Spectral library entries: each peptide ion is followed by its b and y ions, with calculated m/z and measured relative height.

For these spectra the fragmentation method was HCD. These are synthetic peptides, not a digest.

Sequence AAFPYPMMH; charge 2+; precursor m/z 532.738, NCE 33
143.081 / 8 b2; 156.077 / 100 y1; 287.117 / 20 y2; 388.167 / 19 y6^2; 418.158 / 6 y3; 461.701 / 4 y7^2
515.211 / 95 y4; 678.274 / 18 y5; 775.327 / 25 y6

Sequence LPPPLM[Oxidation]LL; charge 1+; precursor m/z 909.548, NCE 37
211.144 / 78 b2; 245.186 / 5 y2; 308.197 / 65 b3; 392.221 / 10 y3; 405.250 / 39 b4; 505.305 / 3 y4
518.334 / 4 b5; 602.358 / 18 y5; 665.369 / 9 b6; 699.411 / 100 y6; 778.453 / 3 b7; 796.464 / 43 y7

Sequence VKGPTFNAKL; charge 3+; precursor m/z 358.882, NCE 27
132.102 / 17 y1; 228.171 / 10 b2; 242.150 / 5 b5^2; 260.197 / 64 y2; 285.192 / 5 b3; 296.676 / 10 y5^2
315.684 / 2 b6^2; 331.234 / 43 y3; 347.200 / 3 y6^2; 382.245 / 2 b4; 395.727 / 6 y7^2; 424.237 / 2 y8^2
445.277 / 100 y4; 483.293 / 34 b5; 488.285 / 30 y9^2; 592.345 / 42 y5; 630.361 / 6 b6; 693.393 / 12 y6
744.404 / 1 b7; 790.446 / 2 y7; 847.467 / 6 y8

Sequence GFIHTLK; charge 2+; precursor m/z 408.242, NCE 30
147.113 / 100 y1; 205.097 / 31 b2; 361.245 / 50 y3; 379.732 / 35 y6^2; 498.303 / 98 y4; 556.288 / 23 b5
611.388 / 73 y5

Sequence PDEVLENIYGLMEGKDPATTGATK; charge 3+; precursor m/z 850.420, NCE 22
147.113 / 4 y1; 213.087 / 32 b2; 248.160 / 2 y2; 342.130 / 49 b3; 441.198 / 62 b4; 495.267 / 2 y10^2
523.777 / 12 y11^2; 554.282 / 35 b5; 588.299 / 5 y12^2; 653.819 / 10 y13^2; 683.325 / 15 b6; 710.361 / 3 y14^2
738.872 / 23 y15^2; 746.404 / 23 y8; 797.368 / 7 b7; 820.403 / 42 y16^2; 861.431 / 15 y9; 876.945 / 13 y17^2
902.427 / 21 b16^2; 910.452 / 12 b8; 933.967 / 42 y18^2; 998.488 / 66 y19^2; 1046.548 / 5 y11; 1055.030 / 100 y20^2
1104.564 / 30 y21^2; 1169.086 / 39 y22^2; 1175.590 / 5 y12; 1226.599 / 24 y23^2; 1243.620 / 4 b11

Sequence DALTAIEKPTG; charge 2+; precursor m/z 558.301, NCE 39
177.087 / 8 y2; 187.071 / 74 b2; 274.140 / 100 y3; 300.155 / 25 b3; 322.684 / 2 y6^2; 358.203 / 1 y7^2
401.203 / 14 b4; 402.235 / 39 y4; 408.727 / 1 y8^2; 472.240 / 4 b5; 531.277 / 17 y5; 585.324 / 1 b6
644.361 / 14 y6; 715.398 / 11 y7; 816.446 / 9 y8; 929.530 / 1 y9

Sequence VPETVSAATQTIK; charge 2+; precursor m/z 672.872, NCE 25
147.113 / 5 y1; 197.128 / 12 b2; 260.197 / 2 y2; 326.171 / 29 b3; 361.245 / 3 y3; 427.219 / 14 b4
459.766 / 1 y9^2; 489.303 / 2 y4; 510.290 / 1 y10^2; 526.287 / 9 b5; 574.812 / 1 y11^2; 590.351 / 5 y5
613.319 / 3 b6; 623.338 / 100 y12^2; 661.388 / 11 y6; 684.356 / 2 b7; 732.425 / 9 y7; 755.393 / 1 b8
819.457 / 32 y8; 856.441 / 1 b9; 918.525 / 10 y9; 984.500 / 1 b10; 1019.573 / 12 y10; 1085.547 / 1 b11
1148.616 / 11 y11; 1198.631 / 1 b12; 1245.668 / 2 y12

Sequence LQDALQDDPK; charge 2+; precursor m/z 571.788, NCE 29
147.113 / 25 y1; 242.150 / 51 b2; 244.166 / 73 y2; 357.177 / 17 b3; 359.193 / 6 y3; 428.214 / 11 b4
474.219 / 9 y4; 515.246 / 10 y9^2; 541.298 / 3 b5; 602.278 / 18 y5; 715.362 / 21 y6; 786.399 / 24 y7
899.411 / 6 b8; 901.426 / 100 y8; 1029.485 / 5 y9